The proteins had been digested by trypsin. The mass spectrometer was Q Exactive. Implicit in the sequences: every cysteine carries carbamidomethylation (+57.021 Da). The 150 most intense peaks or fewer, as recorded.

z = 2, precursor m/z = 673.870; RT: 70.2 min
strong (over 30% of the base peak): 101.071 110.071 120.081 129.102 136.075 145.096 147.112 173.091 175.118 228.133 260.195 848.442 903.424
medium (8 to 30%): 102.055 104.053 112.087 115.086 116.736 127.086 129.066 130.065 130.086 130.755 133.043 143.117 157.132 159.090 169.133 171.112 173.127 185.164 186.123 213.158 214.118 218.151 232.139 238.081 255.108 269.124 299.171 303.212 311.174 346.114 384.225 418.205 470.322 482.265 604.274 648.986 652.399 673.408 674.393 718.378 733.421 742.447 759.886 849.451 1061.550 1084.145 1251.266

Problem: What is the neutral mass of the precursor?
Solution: Multiplying (m/z − 1.00728) by 2 gives a neutral mass of 1345.725 Da.

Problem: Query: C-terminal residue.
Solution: Lysine [K].

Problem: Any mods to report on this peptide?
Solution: No reportable modification.

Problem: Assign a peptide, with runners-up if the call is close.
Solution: TALNVDAGMTLLK (confidence 99%)

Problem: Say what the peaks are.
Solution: imm. M 104.05; y1-H2O 129.10; y1-NH3 130.09; a2 145.10; y1 147.11; b2 173.09; y2 260.20; int. ALN 299.17; b5-NH3 482.27; y7 733.42; y8 848.44; y8 iso1 849.45; y10 1061.55